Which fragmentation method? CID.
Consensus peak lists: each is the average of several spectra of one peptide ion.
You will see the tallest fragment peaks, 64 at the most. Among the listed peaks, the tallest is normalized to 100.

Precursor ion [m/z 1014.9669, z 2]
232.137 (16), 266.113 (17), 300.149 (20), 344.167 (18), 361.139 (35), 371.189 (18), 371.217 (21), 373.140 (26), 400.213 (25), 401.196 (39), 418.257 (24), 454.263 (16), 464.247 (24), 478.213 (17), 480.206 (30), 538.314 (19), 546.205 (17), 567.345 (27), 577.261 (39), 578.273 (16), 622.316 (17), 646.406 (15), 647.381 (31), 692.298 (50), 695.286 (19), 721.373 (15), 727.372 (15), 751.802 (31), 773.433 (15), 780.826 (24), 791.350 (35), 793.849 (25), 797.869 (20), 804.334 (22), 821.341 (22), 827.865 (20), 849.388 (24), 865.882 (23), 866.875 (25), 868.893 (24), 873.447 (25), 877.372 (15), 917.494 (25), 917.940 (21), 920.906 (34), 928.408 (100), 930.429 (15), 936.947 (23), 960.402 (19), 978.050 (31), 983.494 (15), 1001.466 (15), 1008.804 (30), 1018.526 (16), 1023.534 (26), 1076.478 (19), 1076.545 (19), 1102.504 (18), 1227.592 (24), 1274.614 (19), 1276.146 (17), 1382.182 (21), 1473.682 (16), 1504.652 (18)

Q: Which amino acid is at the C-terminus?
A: R, that is, arginine.

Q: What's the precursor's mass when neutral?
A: Applying (m/z − 1.00728) × 2 yields 2027.919 Da.

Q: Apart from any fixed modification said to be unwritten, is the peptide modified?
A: Yes, the peptide bears carbamidomethylation on C7.

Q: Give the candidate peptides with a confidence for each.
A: AVEVAGC(+57.02)DWIHVDVMDGR (99%)

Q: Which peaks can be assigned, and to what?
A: 232.137 is y2; 300.149 is b3; 478.213 is y4; 577.261 is y5; 578.273 is y5 13C; 692.298 is y6; 751.802 is y12++; 791.350 is y7; 920.906 is y16-H2O++; 928.408 is y8; 1023.534 is y9-H2O; 1227.592 is y10